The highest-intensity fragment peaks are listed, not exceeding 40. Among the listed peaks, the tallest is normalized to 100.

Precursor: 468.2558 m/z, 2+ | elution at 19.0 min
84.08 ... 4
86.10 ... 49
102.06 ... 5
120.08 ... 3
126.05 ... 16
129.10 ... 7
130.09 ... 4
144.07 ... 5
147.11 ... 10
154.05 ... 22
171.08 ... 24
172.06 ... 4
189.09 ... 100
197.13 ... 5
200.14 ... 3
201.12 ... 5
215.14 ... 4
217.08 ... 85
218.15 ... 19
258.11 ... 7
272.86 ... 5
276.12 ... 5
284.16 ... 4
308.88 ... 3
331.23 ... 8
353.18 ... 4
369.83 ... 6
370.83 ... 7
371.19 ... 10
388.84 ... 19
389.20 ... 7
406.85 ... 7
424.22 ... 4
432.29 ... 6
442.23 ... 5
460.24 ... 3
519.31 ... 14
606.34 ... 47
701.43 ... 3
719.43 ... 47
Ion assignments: 147.11 (y1) | 218.15 (y2) | 331.23 (y3) | 432.29 (y4) | 519.31 (y5) | 606.34 (y6) | 719.43 (y7) | 217.08 (b2) | 129.10 (y1-18) | 130.09 (y1-17) | 200.14 (y2-18) | 201.12 (y2-17) | 701.43 (y7-18) | 189.09 (a2) | 197.13 (int(TL-18)) | 215.14 (int(TL)) | 258.11 (int(SST-18)) | 276.12 (int(SST)) | 389.20 (int(LSST)) | 84.08 (imm. K-17) | 86.10 (imm. L/I) | 102.06 (imm. E)
Top candidate: SELSSTLAK, probability 99%
PTMs: none
Molecular formula: C39H70N10O16
Explained intensity: 75%
Bond coverage: 7 of 8
Neutral mass: 934.497 Da

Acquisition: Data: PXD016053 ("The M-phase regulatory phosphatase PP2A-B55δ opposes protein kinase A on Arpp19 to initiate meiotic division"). Taxonomy: Xenopus laevis. Protease: trypsin. Spectrometer: Q Exactive Plus.